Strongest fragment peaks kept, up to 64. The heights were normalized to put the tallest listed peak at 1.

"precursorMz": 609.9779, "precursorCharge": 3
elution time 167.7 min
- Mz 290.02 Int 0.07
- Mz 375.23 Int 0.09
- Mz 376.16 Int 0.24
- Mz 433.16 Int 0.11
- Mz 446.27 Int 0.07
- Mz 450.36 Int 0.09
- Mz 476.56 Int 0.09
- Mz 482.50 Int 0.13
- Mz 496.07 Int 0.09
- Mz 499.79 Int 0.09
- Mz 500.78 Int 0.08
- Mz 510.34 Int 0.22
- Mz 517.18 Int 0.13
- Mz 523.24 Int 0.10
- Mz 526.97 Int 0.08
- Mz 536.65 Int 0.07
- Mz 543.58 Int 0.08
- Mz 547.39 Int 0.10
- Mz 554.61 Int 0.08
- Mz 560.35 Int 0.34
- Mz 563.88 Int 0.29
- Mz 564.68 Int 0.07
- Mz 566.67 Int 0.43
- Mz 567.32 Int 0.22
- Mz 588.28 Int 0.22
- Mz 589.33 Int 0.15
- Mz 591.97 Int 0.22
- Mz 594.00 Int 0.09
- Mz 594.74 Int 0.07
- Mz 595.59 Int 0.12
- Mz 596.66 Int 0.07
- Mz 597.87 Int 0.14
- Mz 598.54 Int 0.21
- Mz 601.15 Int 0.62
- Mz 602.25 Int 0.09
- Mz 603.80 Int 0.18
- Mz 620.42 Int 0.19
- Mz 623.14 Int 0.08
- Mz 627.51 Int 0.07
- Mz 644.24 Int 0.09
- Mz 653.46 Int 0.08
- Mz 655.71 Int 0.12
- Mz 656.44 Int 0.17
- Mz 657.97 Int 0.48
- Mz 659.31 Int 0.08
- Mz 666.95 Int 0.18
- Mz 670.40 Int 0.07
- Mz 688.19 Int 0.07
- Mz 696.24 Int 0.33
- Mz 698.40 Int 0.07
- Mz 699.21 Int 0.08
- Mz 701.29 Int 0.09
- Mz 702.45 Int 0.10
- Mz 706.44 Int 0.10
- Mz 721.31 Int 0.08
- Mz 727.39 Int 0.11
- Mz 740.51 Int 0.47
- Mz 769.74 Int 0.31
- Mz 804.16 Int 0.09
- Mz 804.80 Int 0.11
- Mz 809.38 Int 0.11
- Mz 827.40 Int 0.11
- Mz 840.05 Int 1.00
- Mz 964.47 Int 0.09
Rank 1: (tmt)-DPYTGQQISLFQAM
Assignment confidence: 0.90
Other possibilities: none
Monoisotopic mass: 1826.9076 Da; Share of listed intensity explained: 33%; Backbone bonds with an ion: 7 of 13; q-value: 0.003; Termini: one end was not made by the enzyme; Stretches of unproven order: D1-T4, G5-Q6, S9-L10, Q12-A13
Assignments: y4 at 496.07, y6 +SL at 696.24, y7 +I at 809.38, b4 at 706.44, b6++ +GQ at 446.27, b7++ +Q at 510.34, b8++ +I at 566.67, b10++ +SL at 666.95, b11++ +F at 740.51, b13++ +QA at 840.05, b10-H2O++ at 657.97

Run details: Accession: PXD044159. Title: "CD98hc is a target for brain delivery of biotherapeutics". This sample is of Homo sapiens origin. The enzyme used for digestion was trypsin. Fragmentation was carried out by CID, with Orbitrap Fusion as the instrument. The fragment scans are low resolution (about ±0.5 m/z).